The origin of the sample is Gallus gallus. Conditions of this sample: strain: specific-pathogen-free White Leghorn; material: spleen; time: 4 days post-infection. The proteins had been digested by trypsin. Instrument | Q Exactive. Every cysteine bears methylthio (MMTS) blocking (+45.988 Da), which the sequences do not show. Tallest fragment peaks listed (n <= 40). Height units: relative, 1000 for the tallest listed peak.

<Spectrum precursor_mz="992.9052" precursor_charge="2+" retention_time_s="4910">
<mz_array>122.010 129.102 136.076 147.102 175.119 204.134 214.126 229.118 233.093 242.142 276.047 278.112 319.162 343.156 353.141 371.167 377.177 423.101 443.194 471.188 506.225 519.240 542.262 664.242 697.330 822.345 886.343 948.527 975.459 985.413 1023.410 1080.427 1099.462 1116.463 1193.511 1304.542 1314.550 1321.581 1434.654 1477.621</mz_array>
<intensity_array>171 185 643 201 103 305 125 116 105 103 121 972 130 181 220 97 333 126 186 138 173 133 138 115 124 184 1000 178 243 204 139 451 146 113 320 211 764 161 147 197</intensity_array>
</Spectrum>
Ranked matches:
* GSCEQLQLGHPSGEYCGK (confidence 90%)
Modified residues: only the fixed ones
Elemental formula: C80H125N23O28S4
Calculated monoisotopic mass: 1983.7947 Da
Precursor error: +0.6 ppm
Bonds covered: 8 of 17
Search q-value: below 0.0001
From protein: Integrin subunit alpha 4 (ITGA4, A0A1D5PKL9)
Location: 92-109
Order taken from the database: G1-E4, P11-C16, G17-K18
Fragment annotation: y2 (204.13), y8 (886.34), y9 (1023.41), y10 (1080.43), y11 (1193.51), y12 (1321.58), y13 (1434.65), b4 (423.10), b6 (664.24), b10 (1099.46), y1-H2O (129.10), y12-NH3 (1304.54), b3-H2O (276.05), Imm-Y (136.08)